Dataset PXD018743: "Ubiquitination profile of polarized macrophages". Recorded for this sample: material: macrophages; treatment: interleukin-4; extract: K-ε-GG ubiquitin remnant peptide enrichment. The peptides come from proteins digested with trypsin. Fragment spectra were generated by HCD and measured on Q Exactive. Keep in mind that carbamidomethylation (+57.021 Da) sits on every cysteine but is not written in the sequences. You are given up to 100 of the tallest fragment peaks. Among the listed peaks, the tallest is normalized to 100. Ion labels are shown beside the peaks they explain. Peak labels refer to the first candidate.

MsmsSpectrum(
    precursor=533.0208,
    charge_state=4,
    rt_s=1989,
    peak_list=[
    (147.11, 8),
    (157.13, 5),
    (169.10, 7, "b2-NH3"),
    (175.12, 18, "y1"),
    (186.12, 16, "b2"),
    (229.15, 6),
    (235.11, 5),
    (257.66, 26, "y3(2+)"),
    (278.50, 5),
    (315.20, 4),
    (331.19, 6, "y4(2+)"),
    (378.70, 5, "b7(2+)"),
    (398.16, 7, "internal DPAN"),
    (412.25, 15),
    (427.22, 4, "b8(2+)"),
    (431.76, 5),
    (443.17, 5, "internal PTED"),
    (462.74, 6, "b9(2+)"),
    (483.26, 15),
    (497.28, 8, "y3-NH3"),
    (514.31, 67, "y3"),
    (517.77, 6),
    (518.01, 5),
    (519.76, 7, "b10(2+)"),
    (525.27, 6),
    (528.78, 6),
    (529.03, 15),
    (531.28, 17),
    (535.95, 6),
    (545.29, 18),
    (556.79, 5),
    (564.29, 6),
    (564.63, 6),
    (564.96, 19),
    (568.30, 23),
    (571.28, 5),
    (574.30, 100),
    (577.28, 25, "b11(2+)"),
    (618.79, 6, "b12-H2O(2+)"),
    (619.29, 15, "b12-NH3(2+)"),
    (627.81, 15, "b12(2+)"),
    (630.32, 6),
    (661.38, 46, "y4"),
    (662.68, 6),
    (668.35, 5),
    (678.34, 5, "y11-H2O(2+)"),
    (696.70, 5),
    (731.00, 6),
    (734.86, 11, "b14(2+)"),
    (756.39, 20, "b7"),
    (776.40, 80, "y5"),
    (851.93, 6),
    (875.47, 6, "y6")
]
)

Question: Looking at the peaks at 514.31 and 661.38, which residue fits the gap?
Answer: Between the peaks lies a gap of 147.07, matching phenylalanine (F), for which the residue mass is 147.07.

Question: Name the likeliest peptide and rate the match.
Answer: GKKPTEDPANDTVDFPK[GG]R, probability 99%

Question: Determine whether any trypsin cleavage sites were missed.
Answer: 1 skipped, after K2.

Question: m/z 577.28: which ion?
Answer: What appears at m/z 577.28 is b11(2+), namely the first 11 residues (GKKPTEDPAND), charge 2+.

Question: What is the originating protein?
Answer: Catenin delta-1 (Ctnnd1, P30999), residues 632 to 649 (shared; other genes: 1).